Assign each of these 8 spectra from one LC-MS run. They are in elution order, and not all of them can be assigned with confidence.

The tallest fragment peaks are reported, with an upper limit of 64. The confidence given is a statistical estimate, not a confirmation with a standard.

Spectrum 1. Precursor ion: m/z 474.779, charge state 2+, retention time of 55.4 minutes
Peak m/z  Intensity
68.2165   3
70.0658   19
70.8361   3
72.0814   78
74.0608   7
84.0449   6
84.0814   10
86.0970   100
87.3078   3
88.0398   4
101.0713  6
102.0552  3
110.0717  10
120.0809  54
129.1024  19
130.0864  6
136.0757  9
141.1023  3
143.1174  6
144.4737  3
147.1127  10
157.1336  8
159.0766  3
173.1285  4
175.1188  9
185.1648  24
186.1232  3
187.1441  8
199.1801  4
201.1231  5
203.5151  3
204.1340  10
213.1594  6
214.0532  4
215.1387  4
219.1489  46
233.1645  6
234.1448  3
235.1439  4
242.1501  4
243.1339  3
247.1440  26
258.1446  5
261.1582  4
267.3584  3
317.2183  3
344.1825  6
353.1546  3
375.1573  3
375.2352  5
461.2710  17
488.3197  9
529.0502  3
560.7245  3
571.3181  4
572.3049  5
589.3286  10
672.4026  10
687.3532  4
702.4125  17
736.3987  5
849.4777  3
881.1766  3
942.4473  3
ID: VFQKELGK
Confidence: 0.55
Other possibilities: VFISNLQK (confidence 0.20)
Marked peaks for the leading candidate: 147.1127 y1, 204.1340 y2, 317.2183 y3, 702.4125 y6, 849.4777 y7, 247.1440 b2, 129.1024 y1-H2O, 130.0864 y1-NH3, 186.1232 y2-H2O, 219.1489 a2, 215.1387 EL-CO internal, 243.1339 EL internal, 258.1446 KE internal, 72.0814 immonium V, 84.0449 immonium E-H2O, 84.0814 immonium K-NH3, 86.0970 immonium L/I, 101.0713 immonium Q, 102.0552 immonium E, 120.0809 immonium F

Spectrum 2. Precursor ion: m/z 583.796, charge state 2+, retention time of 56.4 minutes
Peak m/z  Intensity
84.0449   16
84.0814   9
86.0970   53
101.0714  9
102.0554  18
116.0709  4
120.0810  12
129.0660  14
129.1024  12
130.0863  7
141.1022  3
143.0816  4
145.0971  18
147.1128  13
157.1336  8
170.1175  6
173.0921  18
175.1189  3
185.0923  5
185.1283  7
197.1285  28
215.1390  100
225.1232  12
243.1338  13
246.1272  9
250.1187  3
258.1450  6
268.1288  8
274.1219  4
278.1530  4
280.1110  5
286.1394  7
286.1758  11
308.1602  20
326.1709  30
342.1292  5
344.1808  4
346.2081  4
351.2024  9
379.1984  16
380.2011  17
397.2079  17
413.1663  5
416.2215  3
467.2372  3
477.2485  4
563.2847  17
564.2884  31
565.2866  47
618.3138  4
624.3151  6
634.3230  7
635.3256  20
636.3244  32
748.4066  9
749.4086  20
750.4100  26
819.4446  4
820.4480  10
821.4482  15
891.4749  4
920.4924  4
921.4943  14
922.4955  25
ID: QTEALFMAQK
Confidence: 0.80
Marked peaks: 147.1128 y1, 346.2081 y3, 477.2485 y4, 624.3151 y5, 129.1024 y1-H2O, 130.0863 y1-NH3, 258.1450 y2-NH3, 342.1292 b3-NH3, 413.1663 b4-NH3, 101.0714 a1, 84.0449 immonium E-H2O, 84.0814 immonium K-NH3, 86.0970 immonium L/I, 102.0554 immonium E, 120.0810 immonium F

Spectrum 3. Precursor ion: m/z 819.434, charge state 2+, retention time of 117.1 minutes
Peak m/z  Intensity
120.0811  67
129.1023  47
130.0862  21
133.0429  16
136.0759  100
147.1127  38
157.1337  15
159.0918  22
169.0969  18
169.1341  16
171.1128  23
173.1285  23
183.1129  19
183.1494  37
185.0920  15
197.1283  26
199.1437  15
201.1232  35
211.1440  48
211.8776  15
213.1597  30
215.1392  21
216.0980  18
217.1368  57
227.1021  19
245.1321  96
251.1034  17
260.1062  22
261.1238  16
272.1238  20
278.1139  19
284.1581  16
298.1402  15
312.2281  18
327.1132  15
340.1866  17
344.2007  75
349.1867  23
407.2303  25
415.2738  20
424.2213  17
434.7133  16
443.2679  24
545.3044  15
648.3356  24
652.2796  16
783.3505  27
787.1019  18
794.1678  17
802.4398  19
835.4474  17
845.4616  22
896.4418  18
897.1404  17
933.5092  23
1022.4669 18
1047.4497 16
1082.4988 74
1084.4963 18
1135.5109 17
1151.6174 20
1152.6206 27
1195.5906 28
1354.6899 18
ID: MIVVLGEIGGTEEYK
Confidence: 0.45
Other possibilities: KLSNSLFRDSQSQK (confidence 0.20)
Marked peaks for the leading candidate: 147.1127 y1, 783.3505 y7, 896.4418 y8, 1082.4988 y10, 1195.5906 y11, 245.1321 b2, 344.2007 b3, 443.2679 b4, 129.1023 y1-H2O, 130.0862 y1-NH3, 652.2796 y5-NH3, 217.1368 a2, 415.2738 a4, 216.0980 GGT internal, 312.2281 IVV internal, 136.0759 immonium Y

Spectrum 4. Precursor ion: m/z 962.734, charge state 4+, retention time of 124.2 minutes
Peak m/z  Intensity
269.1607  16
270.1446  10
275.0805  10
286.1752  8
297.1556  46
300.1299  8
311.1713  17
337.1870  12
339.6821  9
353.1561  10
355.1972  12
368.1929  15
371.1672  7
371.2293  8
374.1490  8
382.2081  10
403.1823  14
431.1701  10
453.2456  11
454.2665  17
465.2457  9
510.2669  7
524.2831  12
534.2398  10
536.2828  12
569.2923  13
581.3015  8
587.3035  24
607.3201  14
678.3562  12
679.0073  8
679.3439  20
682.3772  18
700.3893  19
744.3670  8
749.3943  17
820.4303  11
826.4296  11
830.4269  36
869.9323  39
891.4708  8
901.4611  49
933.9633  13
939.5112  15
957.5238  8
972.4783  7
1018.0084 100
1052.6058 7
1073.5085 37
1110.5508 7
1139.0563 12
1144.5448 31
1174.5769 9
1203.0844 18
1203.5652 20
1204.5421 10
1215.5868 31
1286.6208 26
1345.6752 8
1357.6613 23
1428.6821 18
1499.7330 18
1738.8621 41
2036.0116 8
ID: unknown

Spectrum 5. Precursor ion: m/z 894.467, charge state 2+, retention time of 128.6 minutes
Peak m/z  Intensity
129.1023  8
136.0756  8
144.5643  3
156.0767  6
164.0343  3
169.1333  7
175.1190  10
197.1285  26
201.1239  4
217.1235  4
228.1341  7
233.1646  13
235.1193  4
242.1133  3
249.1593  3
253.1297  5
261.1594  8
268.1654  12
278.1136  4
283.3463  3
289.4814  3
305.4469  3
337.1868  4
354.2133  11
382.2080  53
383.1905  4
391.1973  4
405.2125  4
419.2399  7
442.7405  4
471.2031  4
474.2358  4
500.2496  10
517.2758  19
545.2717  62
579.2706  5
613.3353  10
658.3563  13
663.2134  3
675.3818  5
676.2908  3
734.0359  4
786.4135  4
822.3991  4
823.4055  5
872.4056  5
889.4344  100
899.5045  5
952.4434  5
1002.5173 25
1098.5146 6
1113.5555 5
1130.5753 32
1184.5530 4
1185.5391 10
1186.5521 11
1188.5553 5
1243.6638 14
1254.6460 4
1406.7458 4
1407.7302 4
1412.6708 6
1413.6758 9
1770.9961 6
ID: not identified

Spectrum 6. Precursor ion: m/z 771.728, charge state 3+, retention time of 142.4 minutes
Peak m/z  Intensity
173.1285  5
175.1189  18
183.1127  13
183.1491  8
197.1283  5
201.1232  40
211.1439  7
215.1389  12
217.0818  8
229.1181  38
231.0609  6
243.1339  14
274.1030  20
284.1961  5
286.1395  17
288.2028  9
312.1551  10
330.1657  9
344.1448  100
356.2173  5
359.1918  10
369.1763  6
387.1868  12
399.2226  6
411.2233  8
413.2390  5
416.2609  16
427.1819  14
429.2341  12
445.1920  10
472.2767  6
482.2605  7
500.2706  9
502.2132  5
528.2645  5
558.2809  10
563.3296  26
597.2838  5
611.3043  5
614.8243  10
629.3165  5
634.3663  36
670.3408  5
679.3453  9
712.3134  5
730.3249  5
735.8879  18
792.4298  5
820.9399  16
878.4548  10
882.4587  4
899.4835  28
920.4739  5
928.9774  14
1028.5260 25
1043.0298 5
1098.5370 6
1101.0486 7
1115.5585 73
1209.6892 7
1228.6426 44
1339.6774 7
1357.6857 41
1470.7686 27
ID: IDDLTNGLLELSEQHAFQLR selected as M+1
Confidence: 0.90
Molecular formula: C101H162N28O34; Theoretical neutral mass: 2311.1808 Da; Order not shown by the fragments: I1-D2, L4-T5, Q14-H15
Marked peaks: 175.1189 y1, 288.2028 y2, 416.2609 y3, 563.3296 y4, 634.3663 y5, 899.4835 y7, 1028.5260 y8, 1115.5585 y9, 1228.6426 y10, 614.8243 y10 2+, 1357.6857 y11, 679.3453 y11 2+, 1470.7686 y12, 735.8879 y12 2+, 792.4298 y13 2+, 820.9399 y14 2+, 229.1181 b2, 344.1448 b3, 558.2809 b5, 882.4587 y7-NH3, 1098.5370 y9-NH3, 1339.6774 y11-H2O, 670.3408 y11-H2O 2+, 712.3134 b7-NH3, 201.1232 a2, 197.1283 LT-H2O internal, 215.1389 LT internal, 217.0818 SE internal, 231.0609 DD internal, 243.1339 LE internal, 284.1961 GLL internal, 312.1551 DLT-H2O internal, 330.1657 DLT internal, 356.2173 LLE internal, 413.2390 GLLE internal, 445.1920 DDLT internal

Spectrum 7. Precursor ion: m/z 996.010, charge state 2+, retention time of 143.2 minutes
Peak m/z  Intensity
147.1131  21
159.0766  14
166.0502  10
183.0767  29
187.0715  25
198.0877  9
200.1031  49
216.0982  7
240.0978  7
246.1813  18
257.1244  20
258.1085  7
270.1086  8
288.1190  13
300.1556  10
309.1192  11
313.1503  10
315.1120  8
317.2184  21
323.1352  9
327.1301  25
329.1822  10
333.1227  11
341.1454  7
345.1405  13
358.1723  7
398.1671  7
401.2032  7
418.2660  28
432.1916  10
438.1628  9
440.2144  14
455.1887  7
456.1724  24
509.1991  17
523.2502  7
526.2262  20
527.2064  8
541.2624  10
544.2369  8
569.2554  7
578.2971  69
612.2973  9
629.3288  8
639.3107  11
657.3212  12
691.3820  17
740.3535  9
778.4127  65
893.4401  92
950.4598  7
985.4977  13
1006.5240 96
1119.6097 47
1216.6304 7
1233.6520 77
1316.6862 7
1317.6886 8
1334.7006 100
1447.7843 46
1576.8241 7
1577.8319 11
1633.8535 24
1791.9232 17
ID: unidentified

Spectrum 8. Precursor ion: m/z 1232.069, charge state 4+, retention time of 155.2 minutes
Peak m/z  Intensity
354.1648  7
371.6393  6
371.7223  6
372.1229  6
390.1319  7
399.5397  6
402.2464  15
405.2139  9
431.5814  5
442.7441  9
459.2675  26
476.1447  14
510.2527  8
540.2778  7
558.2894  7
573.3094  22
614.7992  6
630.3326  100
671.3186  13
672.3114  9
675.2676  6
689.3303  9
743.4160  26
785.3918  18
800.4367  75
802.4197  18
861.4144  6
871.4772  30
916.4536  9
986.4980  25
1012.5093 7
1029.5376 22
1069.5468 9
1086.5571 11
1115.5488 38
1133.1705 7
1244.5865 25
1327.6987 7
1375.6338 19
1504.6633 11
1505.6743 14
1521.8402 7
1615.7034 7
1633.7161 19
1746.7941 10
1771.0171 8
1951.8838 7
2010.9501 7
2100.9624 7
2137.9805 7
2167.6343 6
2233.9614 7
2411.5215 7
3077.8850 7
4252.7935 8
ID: TLQNTMINLGLQNAC[Carbamidomethyl]DEAIYQLGLDMEELEEMEEDAGLGNGGLGR
Confidence: 0.90
Molecular formula: C204H330N56O77S4; Theoretical neutral mass: 4924.2511 Da; Order not shown by the fragments: T1-T5, L11-Q12, N13-E28, G42-R45
Marked peaks: 402.2464 y4, 459.2675 y5, 573.3094 y6, 630.3326 y7, 743.4160 y8, 800.4367 y9, 871.4772 y10, 986.4980 y11, 1115.5488 y12, 1244.5865 y13, 1375.6338 y14, 1504.6633 y15, 1633.7161 y16, 1746.7941 y17, 558.2894 b5, 689.3303 b6, 802.4197 b7, 916.4536 b8, 1029.5376 b9, 1086.5571 b10, 1327.6987 b12, 1615.7034 y16-H2O, 540.2778 b5-H2O, 671.3186 b6-H2O, 672.3114 b6-NH3, 785.3918 b7-NH3, 1012.5093 b9-NH3, 1069.5468 b10-NH3, 372.1229 MEE-H2O internal, 390.1319 MEE internal, 405.2139 IYQ internal, 476.1447 AC[Carbamidomethyl]DE internal, 1505.6743 y15 isotope

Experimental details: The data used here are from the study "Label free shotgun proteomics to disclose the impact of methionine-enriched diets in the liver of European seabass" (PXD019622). Sampled organism(s): Dicentrarchus labrax. Sample conditions: material: liver; time: 85 days of feeding. Proteins were cut into peptides with trypsin. The mass spectrometer was Q Exactive.